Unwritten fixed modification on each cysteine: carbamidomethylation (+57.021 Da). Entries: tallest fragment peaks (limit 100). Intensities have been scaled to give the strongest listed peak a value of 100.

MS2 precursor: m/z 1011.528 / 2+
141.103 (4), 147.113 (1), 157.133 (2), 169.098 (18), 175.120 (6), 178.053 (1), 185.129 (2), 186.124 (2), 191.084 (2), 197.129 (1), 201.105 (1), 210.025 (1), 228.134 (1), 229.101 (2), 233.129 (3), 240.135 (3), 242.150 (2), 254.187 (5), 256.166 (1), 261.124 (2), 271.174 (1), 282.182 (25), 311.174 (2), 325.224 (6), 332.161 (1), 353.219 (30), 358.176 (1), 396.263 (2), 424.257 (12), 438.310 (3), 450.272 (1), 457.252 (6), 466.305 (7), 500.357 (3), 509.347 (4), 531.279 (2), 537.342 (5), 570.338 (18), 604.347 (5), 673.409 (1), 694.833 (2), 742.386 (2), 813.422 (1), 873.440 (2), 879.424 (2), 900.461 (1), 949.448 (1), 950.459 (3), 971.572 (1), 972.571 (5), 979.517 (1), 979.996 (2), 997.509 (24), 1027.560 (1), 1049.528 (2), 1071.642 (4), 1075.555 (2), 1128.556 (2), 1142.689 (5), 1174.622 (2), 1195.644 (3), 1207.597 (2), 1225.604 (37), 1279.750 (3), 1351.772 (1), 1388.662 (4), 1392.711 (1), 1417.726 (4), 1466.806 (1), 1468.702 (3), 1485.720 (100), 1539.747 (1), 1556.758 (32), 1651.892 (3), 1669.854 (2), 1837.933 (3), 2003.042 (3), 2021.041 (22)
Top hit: ALPAIAPYPMPSAGDLPANR
Confidence in the match: almost certain
Chemical formula: C91H144N24O26S
Explained intensity: 75%
Bonds covered: 15 of 19
Source protein: Isochorismatase (dhbB3, A0ABY3YYD0)
Protein positions: 2-21
Fragment ions: int PA-CO at 141.103, a2 at 157.133, int PA at 169.098, y1 at 175.120, b2 at 185.129, int PM-CO at 201.105, int PM at 229.101, int PY-CO at 233.129, a3 at 254.187, int AIA at 256.166, int PY at 261.124, b3 at 282.182, a4 at 325.224, int APY at 332.161, b4 at 353.219, int PYP at 358.176, a5 at 438.310, int PAIAP at 450.272, y4 at 457.252, b5 at 466.305, a6 at 509.347, b6 at 537.342, y5 at 570.338, y13^2+ at 694.833, y7 at 742.386, y8 at 813.422, y9 at 900.461, y10 at 997.509, y11 at 1128.556, y12-H2O at 1207.597, y12 at 1225.604, y13 at 1388.662, y14-NH3 at 1468.702, y14 at 1485.720, y15 at 1556.758, y16 at 1669.854, y18 at 1837.933

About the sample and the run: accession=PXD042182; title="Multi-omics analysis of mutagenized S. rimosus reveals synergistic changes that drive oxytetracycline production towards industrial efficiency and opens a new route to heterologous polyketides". Material from Streptomyces rimosus subsp. rimosus was analysed. Recorded for this sample: material: cells. Cleaved with trypsin. Instrument used: Q Exactive HF. Fragment m/z values are singly charged equivalents where a charge could be assigned, and as recorded otherwise.